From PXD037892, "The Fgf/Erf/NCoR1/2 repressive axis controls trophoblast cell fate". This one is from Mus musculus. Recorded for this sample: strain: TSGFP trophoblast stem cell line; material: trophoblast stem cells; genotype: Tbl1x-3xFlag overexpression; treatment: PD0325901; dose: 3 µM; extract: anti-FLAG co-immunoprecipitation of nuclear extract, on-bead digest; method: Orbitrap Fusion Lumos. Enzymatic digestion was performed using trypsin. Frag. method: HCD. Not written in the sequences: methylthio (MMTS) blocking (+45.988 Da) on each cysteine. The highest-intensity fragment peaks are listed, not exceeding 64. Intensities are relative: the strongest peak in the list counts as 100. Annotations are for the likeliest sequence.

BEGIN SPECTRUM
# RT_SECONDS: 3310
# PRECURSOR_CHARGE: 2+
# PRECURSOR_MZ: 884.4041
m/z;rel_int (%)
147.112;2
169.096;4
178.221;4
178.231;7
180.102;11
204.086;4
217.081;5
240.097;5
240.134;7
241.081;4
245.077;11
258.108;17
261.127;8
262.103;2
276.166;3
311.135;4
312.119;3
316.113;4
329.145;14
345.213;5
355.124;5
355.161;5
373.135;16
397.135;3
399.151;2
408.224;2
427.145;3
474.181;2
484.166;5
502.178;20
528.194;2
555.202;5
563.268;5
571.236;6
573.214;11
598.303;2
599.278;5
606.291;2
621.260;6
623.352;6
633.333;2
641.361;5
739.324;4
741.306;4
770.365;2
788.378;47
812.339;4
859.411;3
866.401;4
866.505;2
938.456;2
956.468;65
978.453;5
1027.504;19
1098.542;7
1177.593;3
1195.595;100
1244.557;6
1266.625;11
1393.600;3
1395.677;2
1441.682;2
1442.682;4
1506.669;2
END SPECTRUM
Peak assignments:
| m/z | ion |
|---|---|
| 147.112 | y1 |
| 563.268 | y5 |
| 788.378 | y7 |
| 859.411 | y8 |
| 956.468 | y9 |
| 1027.504 | y10 |
| 1098.542 | y11 |
| 1195.595 | y12 |
| 598.303 | y12(2+) |
| 1266.625 | y13 |
| 1395.677 | y14 |
| 245.077 | b2 |
| 373.135 | b3 |
| 502.178 | b4 |
| 573.214 | b5 |
| 741.306 | b7 |
| 812.339 | b8 |
| 770.365 | y7-18 |
| 938.456 | y9-18 |
| 1177.593 | y12-18 |
| 355.124 | b3-18 |
| 484.166 | b4-18 |
| 555.202 | b5-18 |
| 217.081 | a2 |
| 474.181 | a4 |
| 169.096 | AP internal |
| 240.097 | EQ-18 internal |
| 240.134 | APA internal |
| 258.108 | EQ internal |
| 311.135 | QEA-18 internal |
| 316.113 | EDA internal |
| 329.145 | QEA internal |
| 408.224 | PAAPA internal |
| 571.236 | PQTED internal |
Rank 1: DEQEAPAAPAPQTEDAK
Confidence in the match: confident, 99%
Close rivals: n/a
Mods: none
Molecular formula: C73H114N20O31
Mass error: -1.3 ppm
Bonds covered: 11 of 16
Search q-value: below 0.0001
Species: Mus musculus
Residues whose order the peaks leave open: D1-E2, P11-Q12, T13-A16